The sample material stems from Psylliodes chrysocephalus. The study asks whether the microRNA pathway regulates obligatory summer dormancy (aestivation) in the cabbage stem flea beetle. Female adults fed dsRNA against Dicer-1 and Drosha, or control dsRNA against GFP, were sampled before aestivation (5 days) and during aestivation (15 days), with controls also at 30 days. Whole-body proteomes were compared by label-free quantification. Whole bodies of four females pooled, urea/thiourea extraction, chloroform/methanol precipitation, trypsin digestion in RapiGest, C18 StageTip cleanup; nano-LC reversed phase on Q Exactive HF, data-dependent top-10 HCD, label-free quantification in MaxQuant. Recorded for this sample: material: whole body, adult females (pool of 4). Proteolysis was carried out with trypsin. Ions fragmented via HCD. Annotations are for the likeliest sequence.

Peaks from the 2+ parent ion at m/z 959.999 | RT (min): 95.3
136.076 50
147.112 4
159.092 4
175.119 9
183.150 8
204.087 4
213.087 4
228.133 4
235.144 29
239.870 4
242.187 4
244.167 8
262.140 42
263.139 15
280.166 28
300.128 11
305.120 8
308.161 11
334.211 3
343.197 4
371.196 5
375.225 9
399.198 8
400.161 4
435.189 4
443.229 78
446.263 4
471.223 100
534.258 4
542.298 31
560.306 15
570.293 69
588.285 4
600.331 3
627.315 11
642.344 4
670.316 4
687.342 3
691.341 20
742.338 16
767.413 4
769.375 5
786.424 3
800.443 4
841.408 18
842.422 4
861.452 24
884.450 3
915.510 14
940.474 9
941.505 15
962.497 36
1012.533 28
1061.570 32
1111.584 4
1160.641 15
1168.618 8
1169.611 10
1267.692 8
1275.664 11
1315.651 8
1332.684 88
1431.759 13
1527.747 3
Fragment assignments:
ion	m/z
immonium Y	136.076
int. VY-CO	235.144
int. IK	242.187
y2	262.140
int. VY	263.139
b3-NH3	308.161
int. VGDV	371.196
y3	375.225
int. YVGD	435.189
y4	446.263
b4-NH3	471.223
y5-H2O	542.298
y5	560.306
b5-NH3	570.293
b6-NH3	627.315
y6	691.341
b7-NH3	742.338
y7-H2O	786.424
b8-NH3	841.408
y8	861.452
b9-NH3	940.474
y9	962.497
y10	1061.570
y11	1160.641
y12	1275.664
y13-NH3	1315.651
y13	1332.684
y14	1431.759
b15-NH3	1527.747
Top candidate: QPVYVGDVVTGIMNAIKD
Confidence in the match: 98%
Mods: none; Formula: C85H139N21O27S; Calculated monoisotopic mass: 1917.9870 Da; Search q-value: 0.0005; Observed mass: 1917.983 Da; Termini: one end was not made by the enzyme; Residues whose order the peaks leave open: Q1-Y4, G11-I12, K17-D18